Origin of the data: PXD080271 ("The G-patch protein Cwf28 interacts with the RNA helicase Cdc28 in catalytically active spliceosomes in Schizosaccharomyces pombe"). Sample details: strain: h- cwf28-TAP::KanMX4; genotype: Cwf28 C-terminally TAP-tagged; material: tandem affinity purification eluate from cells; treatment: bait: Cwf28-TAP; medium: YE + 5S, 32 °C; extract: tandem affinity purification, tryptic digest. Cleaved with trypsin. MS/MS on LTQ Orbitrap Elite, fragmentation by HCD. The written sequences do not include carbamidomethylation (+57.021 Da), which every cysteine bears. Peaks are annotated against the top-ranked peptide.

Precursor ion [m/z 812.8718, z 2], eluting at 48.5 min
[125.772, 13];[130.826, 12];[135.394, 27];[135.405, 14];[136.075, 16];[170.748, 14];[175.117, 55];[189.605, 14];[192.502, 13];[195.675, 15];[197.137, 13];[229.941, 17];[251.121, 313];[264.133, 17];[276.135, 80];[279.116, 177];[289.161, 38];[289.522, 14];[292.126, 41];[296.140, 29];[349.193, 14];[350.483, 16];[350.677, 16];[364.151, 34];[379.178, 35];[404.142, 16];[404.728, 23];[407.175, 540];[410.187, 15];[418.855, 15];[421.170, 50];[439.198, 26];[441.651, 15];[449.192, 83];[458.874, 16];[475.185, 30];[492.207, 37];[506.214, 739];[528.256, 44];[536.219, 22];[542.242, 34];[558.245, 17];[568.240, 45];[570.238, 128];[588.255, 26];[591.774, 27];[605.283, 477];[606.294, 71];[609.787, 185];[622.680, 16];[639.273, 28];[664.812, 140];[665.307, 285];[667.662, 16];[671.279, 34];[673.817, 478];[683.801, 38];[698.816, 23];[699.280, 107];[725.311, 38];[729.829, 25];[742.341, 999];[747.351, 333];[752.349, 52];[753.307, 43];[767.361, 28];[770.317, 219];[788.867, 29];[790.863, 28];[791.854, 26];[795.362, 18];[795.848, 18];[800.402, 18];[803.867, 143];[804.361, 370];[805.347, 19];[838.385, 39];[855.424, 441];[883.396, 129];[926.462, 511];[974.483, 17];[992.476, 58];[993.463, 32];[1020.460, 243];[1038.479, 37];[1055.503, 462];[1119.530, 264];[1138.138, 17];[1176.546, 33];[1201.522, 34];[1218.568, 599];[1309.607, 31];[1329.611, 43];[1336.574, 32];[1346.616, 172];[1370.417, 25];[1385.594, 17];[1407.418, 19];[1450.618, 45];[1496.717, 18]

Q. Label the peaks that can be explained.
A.
136.08: immonium Y
175.12: y1
251.12: a2
264.13: int(QY-CO)
276.14: int(FQ)
279.12: b2
289.16: y2
292.13: int(QY)
364.15: int(YEA)
379.18: a3
407.18: b3
421.17: int(QYE)
439.20: int(FQY)
449.19: y3
492.21: int(QYEA)
506.21: y4
528.26: y9++
542.24: a4
568.24: int(FQYE)
570.24: b4
588.26: y5-NH3
605.28: y5
609.79: y10++
664.81: y11-H2O++
665.31: y11-NH3++
673.82: y11++
699.28: b5
725.31: y6-NH3
742.34: y6
747.35: y12++
770.32: b6
803.87: prec-H2O++
804.36: prec-NH3++
855.42: y7
883.40: b7
926.46: y8
1020.46: b8
1038.48: y9-NH3
1055.50: y9
1119.53: b9
1176.55: b10
1218.57: y10
1329.61: y11-NH3
1336.57: b11
1346.62: y11
1450.62: b12

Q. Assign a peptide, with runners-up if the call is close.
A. {"MFQYEALHVGCNR": 0.99}